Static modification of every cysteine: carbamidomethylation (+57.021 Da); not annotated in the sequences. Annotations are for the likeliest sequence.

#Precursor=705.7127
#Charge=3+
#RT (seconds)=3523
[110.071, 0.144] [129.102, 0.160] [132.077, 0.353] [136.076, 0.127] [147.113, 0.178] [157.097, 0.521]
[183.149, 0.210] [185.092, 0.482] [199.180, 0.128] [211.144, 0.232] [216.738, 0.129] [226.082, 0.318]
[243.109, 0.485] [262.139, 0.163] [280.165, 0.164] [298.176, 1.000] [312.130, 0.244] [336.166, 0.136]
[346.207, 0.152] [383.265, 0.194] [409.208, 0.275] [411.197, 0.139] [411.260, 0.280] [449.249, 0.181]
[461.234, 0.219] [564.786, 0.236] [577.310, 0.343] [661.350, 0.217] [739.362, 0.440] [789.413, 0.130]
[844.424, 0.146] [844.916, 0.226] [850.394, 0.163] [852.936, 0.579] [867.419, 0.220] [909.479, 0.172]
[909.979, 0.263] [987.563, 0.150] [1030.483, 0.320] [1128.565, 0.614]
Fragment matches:
mz,ion
110.071,imm. H
129.102,y1-H2O
147.113,y1
157.097,a2
183.149,int PL-CO
185.092,b2
211.144,int PL
243.109,int NQ
280.165,b3-H2O
298.176,b3
336.166,int PTH
346.207,y3
383.265,a4
411.260,b4
449.249,int LPTH
461.234,y4
564.786,y10²⁺
577.310,int PTHLQ
661.350,y6
789.413,y7
844.424,y15-NH3²⁺
852.936,y15²⁺
909.479,y16²⁺
909.979,y16²⁺ M+1
987.563,b9
1128.565,y10
Peptide: SPLLPTHLQPNQQTVDQAK
Confidence in the match: 99%
Also possible: nothing close
PTMs: none | Formula: C92H151N27O30 | Monoisotopic mass: 2114.1120 Da | Precursor error: +2.0 ppm | Share of listed intensity explained: 70% | Measured neutral mass: 2114.116 Da

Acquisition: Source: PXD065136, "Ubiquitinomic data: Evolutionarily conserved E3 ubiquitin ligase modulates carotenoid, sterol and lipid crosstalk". The material is from Phaffia rhodozyma. The sample: strain: CBS 6938; material: cells; time: 12 h culture; extract: K-ε-GG ubiquitin remnant peptide enrichment. Cleaved with trypsin. Acquisition details: instrument Q Exactive HF-X, fragmentation HCD.